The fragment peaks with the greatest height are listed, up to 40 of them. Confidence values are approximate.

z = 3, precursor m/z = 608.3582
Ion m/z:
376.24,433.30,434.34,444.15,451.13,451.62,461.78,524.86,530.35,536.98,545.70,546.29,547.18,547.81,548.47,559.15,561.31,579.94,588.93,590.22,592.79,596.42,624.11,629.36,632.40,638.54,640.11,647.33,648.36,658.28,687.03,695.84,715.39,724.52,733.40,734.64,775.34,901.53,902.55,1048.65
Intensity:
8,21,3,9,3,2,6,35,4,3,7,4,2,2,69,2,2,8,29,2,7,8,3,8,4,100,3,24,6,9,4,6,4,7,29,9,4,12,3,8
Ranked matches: {"(+229.16)-AIFATPAFQVDGK(+229.16)": "99%"}
Modified residues: a TMT 6/10/11-plex tag on the N-terminus and a TMT 6/10/11-plex tag on K13 | Calculated monoisotopic mass: 1822.0395 Da | Error: +7.3 ppm | Explained intensity: 82% | Bond coverage: 9 of 12 | Protein: Periplasmic chaperone PpiD (ppiD, P0ADY1) | Position in protein: 120-132 | Residues the ladder does not order: A1-F3, P6-A7
Ion assignments: 376.24 y1; 433.30 y2; 434.34 y2 13C; 461.78 y6 2+; 524.86 b8 2+; 530.35 y3-H2O; 545.70 y8 2+; 548.47 y3; 561.31 b3; 588.93 b9 2+; 596.42 y9 2+; 632.40 b4; 638.54 b10 2+; 647.33 y4; 648.36 y4 13C; 695.84 b11 2+; 724.52 b12 2+; 733.40 b5; 775.34 y5; 901.53 b7; 902.55 b7 13C; 1048.65 b8

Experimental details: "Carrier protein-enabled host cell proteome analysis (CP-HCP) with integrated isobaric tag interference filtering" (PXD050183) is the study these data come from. The analysed material came from Escherichia coli. The digesting enzyme was trypsin. Fragmentation by CID; spectra measured on Orbitrap Fusion. The fragment scans are low resolution (about ±0.5 m/z).